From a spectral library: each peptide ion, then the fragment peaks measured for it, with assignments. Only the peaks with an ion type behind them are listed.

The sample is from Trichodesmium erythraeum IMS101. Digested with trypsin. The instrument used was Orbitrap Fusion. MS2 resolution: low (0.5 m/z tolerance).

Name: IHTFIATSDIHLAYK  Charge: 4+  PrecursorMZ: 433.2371
(136.1,401) imm(Y)
(147.1,464) y1
(223.1,304) a2
(251.1,999) b2
(310.2,430) y2
(316.1,274) y5++ or y8+++
(334.1,773) b3-H2O
(352.1,581) b3
(381.2,330) y3
(481.2,738) b4-H2O
(494.2,480) y4
(499.2,413) b4
(550.2,253) b10++
(631.3,488) y5
(946.4,261) y8
Confidence in the match: 99%

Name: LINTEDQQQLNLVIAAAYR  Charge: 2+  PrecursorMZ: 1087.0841
(199.1,363) a2
(227.2,431) b2
(338.2,304) y2
(341.2,270) b3
(409.2,486) y3
(480.2,394) y4
(551.3,976) y5
(552.3,382) y5 iso1
(664.3,999) y6
(665.3,424) y6 iso1
(876.5,270) y8
(990.5,866) y9
(991.6,320) y9 iso1
(1103.6,465) y10
(1231.7,748) y11
(1232.7,470) y11 iso1
(1359.7,481) y12
(1602.8,365) y14
Confidence in the match: 99%

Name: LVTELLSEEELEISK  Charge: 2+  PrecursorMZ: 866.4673
(185.1,648) a2
(213.1,375) b2
(234.1,310) y2
(296.1,279) b3-H2O
(314.2,277) b3
(347.1,310) y3
(425.2,312) b4-H2O
(443.2,503) b4
(589.2,355) y5 or y10++
(718.4,442) y6
(738.5,263) b7-H2O
(847.4,344) y7
(958.5,239) y8-H2O
(1063.5,999) y9
(1064.5,351) y9 iso1
(1176.6,658) y10
Confidence in the match: 99%

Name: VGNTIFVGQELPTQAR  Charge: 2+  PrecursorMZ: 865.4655
(175.1,106) y1
(354.2,163) b4-H2O
(457.2,133) a5 or y4-H2O
(467.2,98) b5-H2O
(555.2,142) y5-NH3
(572.3,461) y5
(573.3,133) y5 iso1
(614.2,93) b6-H2O or y11-H2O++
(615.3,156) b6-NH3
(685.4,267) y6
(686.3,111) y6 iso1
(771.4,169) b8-NH3
(814.4,118) y7
(942.4,108) y8
(999.5,999) y9
(1000.5,353) y9 iso1
(1098.5,489) y10
(1099.6,221) y10 iso1
(1245.6,779) y11
(1246.6,416) y11 iso1
(1358.8,89) y12
(1359.7,91) y12 iso1
Confidence in the match: 99%